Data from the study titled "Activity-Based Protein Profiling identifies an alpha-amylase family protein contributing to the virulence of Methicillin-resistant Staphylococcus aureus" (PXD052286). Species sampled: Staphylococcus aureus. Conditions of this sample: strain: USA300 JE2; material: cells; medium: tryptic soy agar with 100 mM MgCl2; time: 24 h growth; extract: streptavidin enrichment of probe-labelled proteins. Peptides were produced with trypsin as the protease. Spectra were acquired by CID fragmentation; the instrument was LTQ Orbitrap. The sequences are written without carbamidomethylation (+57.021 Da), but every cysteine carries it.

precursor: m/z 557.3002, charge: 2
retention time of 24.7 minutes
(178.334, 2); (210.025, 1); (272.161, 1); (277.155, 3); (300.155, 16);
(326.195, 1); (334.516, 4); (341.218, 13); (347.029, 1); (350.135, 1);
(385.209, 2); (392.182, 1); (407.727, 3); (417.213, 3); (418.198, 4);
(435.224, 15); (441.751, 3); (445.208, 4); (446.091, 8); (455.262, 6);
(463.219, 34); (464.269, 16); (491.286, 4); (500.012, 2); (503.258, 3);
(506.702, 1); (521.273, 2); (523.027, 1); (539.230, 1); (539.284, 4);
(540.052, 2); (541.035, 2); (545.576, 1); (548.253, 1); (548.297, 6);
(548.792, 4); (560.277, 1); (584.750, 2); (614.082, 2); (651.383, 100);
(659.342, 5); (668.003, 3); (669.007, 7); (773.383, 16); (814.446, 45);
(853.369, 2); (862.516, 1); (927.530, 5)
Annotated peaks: y3 +PPK at 341.218, y4 +N at 455.262, y6 +PV at 651.383, y6++ at 326.195, y7 +Y at 814.446, y7++ at 407.727, y8 +I at 927.530, y8++ at 464.269, b3 +ADI at 300.155, b4 +Y at 463.219, b5 +P at 560.277, b6 +V at 659.342, b7 +N at 773.383, b4-H2O at 445.208, a3 at 272.161, a4 at 435.224, precursor-H2O++ at 548.297, precursor-NH3++ at 548.792, int(IY) at 277.155, int(DIY) at 392.182
Candidate sequences:
- ADIYPVNPPK (99%)
Modified residues: none
Elemental formula: C52H80N12O15
Error: -0.7 ppm
Backbone bonds with an ion: 6 of 9
Order not fixed by the main ion series: A1-D2, P8-K10